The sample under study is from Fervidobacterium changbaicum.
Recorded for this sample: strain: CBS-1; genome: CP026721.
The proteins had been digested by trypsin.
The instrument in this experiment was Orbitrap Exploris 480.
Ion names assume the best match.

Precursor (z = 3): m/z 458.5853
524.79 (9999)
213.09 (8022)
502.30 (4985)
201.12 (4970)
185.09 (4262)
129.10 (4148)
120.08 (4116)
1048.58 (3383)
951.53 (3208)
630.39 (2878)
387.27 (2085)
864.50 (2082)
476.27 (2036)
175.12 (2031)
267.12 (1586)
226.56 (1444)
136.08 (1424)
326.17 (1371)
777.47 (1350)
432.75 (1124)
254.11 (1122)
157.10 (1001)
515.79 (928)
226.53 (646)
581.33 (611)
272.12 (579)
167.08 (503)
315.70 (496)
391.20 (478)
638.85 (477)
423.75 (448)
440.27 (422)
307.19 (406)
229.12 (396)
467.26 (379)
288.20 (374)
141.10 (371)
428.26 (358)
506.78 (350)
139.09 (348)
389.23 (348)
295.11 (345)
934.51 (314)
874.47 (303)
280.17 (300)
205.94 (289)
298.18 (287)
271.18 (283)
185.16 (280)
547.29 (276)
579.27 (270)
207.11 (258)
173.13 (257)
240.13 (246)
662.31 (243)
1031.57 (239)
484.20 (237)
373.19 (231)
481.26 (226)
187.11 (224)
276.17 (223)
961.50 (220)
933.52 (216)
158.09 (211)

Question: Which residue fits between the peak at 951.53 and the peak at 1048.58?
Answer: A residue mass of 97.05, that of proline (P), matches the observed gap of 97.05.

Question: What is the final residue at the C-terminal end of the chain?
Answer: Arginine (R)

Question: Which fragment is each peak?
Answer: immonium F = 120.08; y1-NH3+ = 158.09; y1+ = 175.12; a2+ = 185.09; internal-DI-CO = 201.12; b2+ = 213.09; internal-DI = 229.12; internal-PSS-H2O = 254.11; y2-NH3+ = 271.18; internal-PSS = 272.12; internal-FK = 276.17; y2+ = 288.20; a3+ = 298.18; y5-NH3++ = 307.19; y5++ = 315.70; b3+ = 326.17; y3+ = 387.27; y6++ = 389.23; internal-FKD = 391.20; y7-H2O++ = 423.75; y7++ = 432.75; y8-H2O++ = 467.26; y8++ = 476.27; y4+ = 502.30; y9-H2O++ = 515.79; y9++ = 524.79; internal-PSSFK = 547.29; b6-H2O+ = 579.27; y10++ = 581.33; y5+ = 630.39; y11++ = 638.85; internal-PSSFKD = 662.31; y6+ = 777.47; y7+ = 864.50; y8-H2O+ = 933.52; y8-NH3+ = 934.51; y8+ = 951.53; y9+ = 1048.58

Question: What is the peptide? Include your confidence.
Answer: PDIPSSFKDVIR
ID confidence: 0.99

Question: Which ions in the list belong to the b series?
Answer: b2 and b3.

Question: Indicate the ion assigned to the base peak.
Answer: The m/z 524.79 peak is y9++, meaning the last 9 residues (PSSFKDVIR), charge 2+.

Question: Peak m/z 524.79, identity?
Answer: m/z 524.79: y9++, the last 9 residues (PSSFKDVIR), charge 2+.